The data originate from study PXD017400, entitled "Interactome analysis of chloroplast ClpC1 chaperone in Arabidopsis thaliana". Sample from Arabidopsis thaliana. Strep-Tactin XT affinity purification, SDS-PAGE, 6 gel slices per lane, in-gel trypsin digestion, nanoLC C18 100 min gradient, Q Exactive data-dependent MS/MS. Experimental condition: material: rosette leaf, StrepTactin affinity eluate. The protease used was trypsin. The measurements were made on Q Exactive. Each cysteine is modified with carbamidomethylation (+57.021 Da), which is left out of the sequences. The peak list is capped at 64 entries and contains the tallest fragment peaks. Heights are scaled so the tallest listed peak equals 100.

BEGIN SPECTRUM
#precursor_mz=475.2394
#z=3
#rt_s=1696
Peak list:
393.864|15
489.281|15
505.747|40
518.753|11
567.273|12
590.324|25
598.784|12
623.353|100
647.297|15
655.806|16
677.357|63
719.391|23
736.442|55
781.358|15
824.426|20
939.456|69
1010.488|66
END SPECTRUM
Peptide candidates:
  LNWAS[Formyl]FSTGEKR | 0.45
  INWAS[Formyl]FSTGEKR | 0.45
Matched peaks (top candidate): 489.281 (y4); 505.747 (y9++); 590.324 (y5); 598.784 (y10++); 647.297 (y11-NH3++); 655.806 (y11++); 677.357 (y6); 824.426 (y7); 939.456 (y8); 1010.488 (y9)